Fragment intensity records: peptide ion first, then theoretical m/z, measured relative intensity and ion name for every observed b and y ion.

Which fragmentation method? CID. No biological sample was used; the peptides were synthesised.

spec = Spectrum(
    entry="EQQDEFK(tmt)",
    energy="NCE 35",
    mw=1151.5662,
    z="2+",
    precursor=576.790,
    ms2=[(258.108, 3, "b2"), (376.276, 100, "y1"), (384.210, 2, "y4++"), (386.167, 3, "b3"), (448.240, 19, "y5++"), (501.194, 5, "b4"), (512.269, 10, "y6++"), (523.344, 84, "y2"), (630.237, 7, "b5"), (652.387, 14, "y3"), (767.414, 16, "y4"), (777.305, 13, "b6"), (895.472, 9, "y5")]
)

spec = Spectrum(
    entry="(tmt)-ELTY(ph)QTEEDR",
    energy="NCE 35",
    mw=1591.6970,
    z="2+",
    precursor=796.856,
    ms2=[(290.146, 46, "y2"), (359.213, 72, "b1"), (419.188, 45, "y3"), (472.297, 41, "b2"), (548.231, 20, "y4"), (561.211, 2, "y8++"), (573.345, 26, "b3"), (617.753, 3, "y9++"), (649.279, 20, "y5"), (777.337, 14, "y6"), (816.374, 15, "b4"), (944.433, 40, "b5"), (1020.367, 27, "y7"), (1045.480, 12, "b6"), (1121.415, 55, "y8"), (1174.523, 49, "b7"), (1234.499, 76, "y9"), (1303.566, 66, "b8"), (1418.593, 100, "b9")]
)

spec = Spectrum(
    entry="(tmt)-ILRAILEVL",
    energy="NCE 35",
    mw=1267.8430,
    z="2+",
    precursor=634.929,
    ms2=[(231.170, 1, "y2"), (342.242, 4, "b4++"), (343.254, 3, "b1"), (398.784, 3, "b5++"), (455.326, 10, "b6++"), (456.338, 3, "b2"), (463.805, 2, "y8++"), (519.847, 100, "b7++"), (569.381, 32, "b8++"), (612.439, 7, "b3"), (796.561, 3, "b5"), (813.519, 1, "y7"), (909.645, 3, "b6"), (926.603, 6, "y8"), (1038.687, 11, "b7"), (1137.756, 2, "b8")]
)